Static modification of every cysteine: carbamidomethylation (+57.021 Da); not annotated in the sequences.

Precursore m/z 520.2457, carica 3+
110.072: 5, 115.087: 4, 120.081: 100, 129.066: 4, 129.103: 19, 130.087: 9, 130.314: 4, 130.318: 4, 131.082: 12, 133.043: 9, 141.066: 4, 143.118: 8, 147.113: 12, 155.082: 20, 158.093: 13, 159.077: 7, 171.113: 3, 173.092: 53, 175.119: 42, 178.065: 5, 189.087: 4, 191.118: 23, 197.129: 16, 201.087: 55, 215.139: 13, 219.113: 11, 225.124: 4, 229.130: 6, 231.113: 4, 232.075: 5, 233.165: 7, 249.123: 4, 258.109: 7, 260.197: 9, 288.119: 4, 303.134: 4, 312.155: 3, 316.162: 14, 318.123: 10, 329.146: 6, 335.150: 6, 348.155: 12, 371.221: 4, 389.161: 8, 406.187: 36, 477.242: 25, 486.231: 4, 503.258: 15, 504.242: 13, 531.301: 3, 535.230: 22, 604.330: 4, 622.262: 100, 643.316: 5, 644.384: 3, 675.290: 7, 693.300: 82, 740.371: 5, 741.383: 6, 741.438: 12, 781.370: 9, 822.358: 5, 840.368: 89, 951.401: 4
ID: ELSACQEHNTELK (prob. 90%)
Molecular formula: C63H103N19O25S | Precursor mass error: +3.8 ppm | Matched intensity: 9% | Bonds covered: 4 of 12 | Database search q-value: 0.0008 | Species: Mus musculus | Precursor neutral mass: 1557.715 Da | Residues the ladder does not order: E1-E7, N9-E11
Ions assigned:
110.072: immonium H
129.103: y(1)-H2O
130.087: y(1)-NH3
133.043: immonium C(cam)
147.113: y(1)
215.139: a(2)
225.124: b(2)-H2O
260.197: y(2)
312.155: b(3)-H2O
604.330: y(5)
741.383: y(6)

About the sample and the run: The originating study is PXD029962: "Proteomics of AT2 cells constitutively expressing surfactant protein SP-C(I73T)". Sample from Mus musculus. Proteomic comparison of isolated lung alveolar type 2 cells from postnatal day 21 mice. Mice carry the surfactant protein C I73T knock-in mutation, with or without AT2-specific Emc3 deletion, and are compared with controls. The aim is to see how Emc3 loss changes the proteome altered by the mutation. For digestion, trypsin was used. Instrument: Q Exactive HF; fragmentation: HCD.